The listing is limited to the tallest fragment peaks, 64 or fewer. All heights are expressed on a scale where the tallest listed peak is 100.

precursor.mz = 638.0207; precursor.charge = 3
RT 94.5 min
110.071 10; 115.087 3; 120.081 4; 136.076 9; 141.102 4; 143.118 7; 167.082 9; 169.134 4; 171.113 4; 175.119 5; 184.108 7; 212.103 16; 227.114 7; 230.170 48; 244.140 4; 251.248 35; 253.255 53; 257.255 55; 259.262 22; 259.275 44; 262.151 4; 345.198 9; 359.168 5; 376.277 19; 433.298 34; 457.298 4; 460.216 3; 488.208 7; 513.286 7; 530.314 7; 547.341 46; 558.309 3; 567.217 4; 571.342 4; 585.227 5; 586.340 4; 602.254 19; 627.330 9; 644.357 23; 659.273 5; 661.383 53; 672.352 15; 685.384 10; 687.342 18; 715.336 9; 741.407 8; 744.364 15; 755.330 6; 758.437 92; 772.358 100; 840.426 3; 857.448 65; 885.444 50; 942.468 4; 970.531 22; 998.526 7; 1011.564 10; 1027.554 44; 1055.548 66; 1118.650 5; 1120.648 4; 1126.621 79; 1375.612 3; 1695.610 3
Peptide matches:
1) SRDEGGIGILGVPNNGK[TMT6plex] (99%)
Mods: a TMT 6/10/11-plex tag on K17; Molecular formula: C78[13C]4H139N24[15N]O27; Precursor mass error: +1.4 ppm; Explained intensity: 64%; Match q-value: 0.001; From protein: Arachidonate 5-lipoxygenase (MGAL_10B037563, A0A8B6EVT8); Taxon: Mytilus galloprovincialis
Peaks accounted for: GI-CO internal = 143.118, GI internal = 171.113, PN-CO internal = 184.108, PN internal = 212.103, b2-NH3 = 227.114, intact tag = 230.170, b2 = 244.140, b3 = 359.168, y1 = 376.277, y2 = 433.298, a4 = 460.216, b4 = 488.208, y3-NH3 = 530.314, y3 = 547.341, b6-NH3 = 585.227, b6 = 602.254, y4-NH3 = 644.357, y4 = 661.383, a7 = 687.342, b7 = 715.336, y5-NH3 = 741.407, a8 = 744.364, b8-NH3 = 755.330, y5 = 758.437, b8 = 772.358, a9 = 857.448, b9 = 885.444, a10 = 970.531, b10 = 998.526, a11 = 1027.554, b11 = 1055.548

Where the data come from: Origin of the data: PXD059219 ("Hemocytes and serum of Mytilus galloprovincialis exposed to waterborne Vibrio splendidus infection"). Biological source: Mytilus galloprovincialis. Sample details: run type: fraction series; material: hemocytes; tmt mix: 5 control and 5 Vibrio splendidus infected pools; fraction: high pH fraction 4. Proteins were subjected to digestion with trypsin. Spectra were acquired on LTQ Orbitrap Elite.